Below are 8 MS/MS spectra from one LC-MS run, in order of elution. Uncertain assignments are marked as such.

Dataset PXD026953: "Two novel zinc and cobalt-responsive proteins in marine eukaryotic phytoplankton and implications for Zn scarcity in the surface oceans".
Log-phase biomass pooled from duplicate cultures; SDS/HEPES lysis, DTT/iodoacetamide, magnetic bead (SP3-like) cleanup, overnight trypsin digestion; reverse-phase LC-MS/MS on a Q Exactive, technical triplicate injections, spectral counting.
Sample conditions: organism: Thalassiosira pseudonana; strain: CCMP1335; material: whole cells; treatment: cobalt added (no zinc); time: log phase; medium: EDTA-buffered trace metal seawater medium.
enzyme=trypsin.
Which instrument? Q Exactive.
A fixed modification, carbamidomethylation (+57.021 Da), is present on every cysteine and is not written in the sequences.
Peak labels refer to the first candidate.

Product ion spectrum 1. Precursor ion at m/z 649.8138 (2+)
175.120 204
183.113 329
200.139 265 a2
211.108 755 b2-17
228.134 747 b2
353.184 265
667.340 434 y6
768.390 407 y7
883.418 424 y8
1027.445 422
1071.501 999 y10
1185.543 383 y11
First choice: INSTDTFTSNAK
Reliability: 90%

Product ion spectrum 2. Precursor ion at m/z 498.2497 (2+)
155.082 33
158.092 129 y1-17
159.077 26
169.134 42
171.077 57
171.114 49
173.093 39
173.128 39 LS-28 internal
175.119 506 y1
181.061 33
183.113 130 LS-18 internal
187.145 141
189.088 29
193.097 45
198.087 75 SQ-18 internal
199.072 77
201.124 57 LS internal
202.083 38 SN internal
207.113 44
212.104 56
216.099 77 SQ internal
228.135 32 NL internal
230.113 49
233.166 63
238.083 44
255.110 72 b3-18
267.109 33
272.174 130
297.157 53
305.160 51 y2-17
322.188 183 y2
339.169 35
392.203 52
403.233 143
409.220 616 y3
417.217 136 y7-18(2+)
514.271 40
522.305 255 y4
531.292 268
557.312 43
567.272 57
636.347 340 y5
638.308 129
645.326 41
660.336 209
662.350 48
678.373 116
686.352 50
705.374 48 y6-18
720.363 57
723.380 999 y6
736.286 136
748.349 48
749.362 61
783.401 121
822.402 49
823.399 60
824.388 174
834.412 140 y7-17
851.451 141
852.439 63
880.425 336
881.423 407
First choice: GSQSNLSFR
Reliability: 99%
Probable co-eluting peptide: LGYEQVER, 2+, precursor 497.25. Ions: 171.114 b2; 403.233 y3; 531.292 y4; 660.336 y5; 823.399 y6

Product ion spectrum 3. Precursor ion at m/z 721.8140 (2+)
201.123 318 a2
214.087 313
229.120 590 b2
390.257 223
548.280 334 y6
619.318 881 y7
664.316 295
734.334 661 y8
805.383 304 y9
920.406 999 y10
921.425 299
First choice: VEFM[Oxidation]DADAGTGTGR
Reliability: 90%

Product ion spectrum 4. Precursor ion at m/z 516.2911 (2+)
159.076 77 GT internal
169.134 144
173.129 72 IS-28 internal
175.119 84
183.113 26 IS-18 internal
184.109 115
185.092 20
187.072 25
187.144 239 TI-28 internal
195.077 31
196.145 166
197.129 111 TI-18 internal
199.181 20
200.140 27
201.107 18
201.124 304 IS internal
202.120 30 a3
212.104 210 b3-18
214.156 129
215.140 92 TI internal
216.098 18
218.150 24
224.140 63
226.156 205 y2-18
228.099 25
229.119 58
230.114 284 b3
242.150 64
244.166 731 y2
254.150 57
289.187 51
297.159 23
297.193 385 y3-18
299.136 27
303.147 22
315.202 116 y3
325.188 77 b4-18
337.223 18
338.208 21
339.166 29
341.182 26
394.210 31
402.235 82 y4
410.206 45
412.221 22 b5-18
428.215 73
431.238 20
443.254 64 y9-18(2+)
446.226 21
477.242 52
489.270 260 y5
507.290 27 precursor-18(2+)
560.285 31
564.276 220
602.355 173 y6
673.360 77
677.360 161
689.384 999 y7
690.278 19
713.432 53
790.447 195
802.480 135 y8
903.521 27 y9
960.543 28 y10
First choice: AGTISISSAPK
Reliability: 99%

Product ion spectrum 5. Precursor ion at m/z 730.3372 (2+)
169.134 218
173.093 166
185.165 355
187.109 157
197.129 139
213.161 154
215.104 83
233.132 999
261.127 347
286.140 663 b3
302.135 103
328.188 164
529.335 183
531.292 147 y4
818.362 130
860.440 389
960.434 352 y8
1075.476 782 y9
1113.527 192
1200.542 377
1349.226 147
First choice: IGDVDNDAELNER
Reliability: 90%

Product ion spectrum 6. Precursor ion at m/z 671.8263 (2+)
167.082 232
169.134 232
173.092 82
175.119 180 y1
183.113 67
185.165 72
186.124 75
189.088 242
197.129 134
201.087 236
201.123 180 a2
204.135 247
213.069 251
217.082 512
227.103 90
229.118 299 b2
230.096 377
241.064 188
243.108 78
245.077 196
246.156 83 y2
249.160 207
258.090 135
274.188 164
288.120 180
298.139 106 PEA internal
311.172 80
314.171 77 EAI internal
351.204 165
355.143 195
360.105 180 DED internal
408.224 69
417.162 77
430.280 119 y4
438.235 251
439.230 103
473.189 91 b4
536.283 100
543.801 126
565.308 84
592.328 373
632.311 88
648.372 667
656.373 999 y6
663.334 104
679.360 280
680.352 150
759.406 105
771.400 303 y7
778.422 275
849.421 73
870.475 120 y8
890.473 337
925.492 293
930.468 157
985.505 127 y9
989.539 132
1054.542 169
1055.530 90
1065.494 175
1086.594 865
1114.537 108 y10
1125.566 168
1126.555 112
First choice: LDEDVDPEAIAR
Reliability: 99%
Probable co-eluting peptide: SEAEFVNYQVR, 2+, precursor 671.32. Ions: 217.082 b2; 274.188 y2; 288.120 b3; 417.162 b4; 565.308 y4; 778.422 y6; 925.492 y7; 1125.566 y9

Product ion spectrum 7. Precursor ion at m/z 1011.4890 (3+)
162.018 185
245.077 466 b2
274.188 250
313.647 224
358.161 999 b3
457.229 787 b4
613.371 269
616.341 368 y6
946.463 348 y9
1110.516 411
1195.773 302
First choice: DELVVILAGYKEPM[Oxidation]DSFYESNPGLSSR
Reliability: 60%

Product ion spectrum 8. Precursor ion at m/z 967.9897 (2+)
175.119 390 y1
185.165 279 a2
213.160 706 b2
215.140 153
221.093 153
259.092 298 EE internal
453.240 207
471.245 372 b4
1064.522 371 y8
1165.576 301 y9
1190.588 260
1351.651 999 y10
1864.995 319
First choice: LVEELWTEEEELFLR
Reliability: 90%